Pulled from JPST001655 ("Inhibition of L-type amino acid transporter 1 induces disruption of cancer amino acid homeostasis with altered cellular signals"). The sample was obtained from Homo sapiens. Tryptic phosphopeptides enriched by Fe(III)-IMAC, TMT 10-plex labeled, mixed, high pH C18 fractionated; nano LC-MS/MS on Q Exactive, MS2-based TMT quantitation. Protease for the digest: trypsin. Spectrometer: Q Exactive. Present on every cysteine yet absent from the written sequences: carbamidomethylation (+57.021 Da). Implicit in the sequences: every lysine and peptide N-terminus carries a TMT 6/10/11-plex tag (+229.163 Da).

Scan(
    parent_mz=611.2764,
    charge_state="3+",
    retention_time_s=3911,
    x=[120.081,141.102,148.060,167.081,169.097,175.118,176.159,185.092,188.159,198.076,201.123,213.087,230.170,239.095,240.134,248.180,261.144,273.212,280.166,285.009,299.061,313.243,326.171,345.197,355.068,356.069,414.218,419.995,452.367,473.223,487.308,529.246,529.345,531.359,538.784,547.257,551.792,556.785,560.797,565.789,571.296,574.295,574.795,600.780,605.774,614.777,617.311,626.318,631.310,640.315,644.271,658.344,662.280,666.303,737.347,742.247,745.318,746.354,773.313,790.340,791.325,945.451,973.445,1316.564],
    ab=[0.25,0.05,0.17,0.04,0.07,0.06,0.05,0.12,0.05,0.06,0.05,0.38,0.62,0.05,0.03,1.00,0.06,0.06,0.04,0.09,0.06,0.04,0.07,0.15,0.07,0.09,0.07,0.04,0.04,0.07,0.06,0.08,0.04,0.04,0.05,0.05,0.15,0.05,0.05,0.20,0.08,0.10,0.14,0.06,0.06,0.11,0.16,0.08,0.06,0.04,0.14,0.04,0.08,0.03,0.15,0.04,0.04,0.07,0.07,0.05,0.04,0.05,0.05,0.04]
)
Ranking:
- DS[+79.9663]DDEKMPDLE, 0.99
Formula: C67[13C]8H121N14[15N]2O32PS
Intensity explained: 33%
Protein: Prostaglandin E synthase 3 (PTGES3, Q15185)
Protein positions: 150-160
Species: Homo sapiens
Observed mass: 1830.807 Da
Cleavage: one end was not made by the enzyme
Fragment ions:
y1 148.06
y2 261.14
y4 473.22
b1 345.20
b4 742.25
b6++ 614.78
b2-H3PO4 414.22
b3-H3PO4 529.25
b4-H3PO4 644.27
b5-H3PO4 773.31
b6-H3PO4++ 565.79
b6-H2O++ 605.77
b7-H3PO4++ 631.31
b9-H3PO4++ 737.35
internal PDL 326.17
tag ion 230.17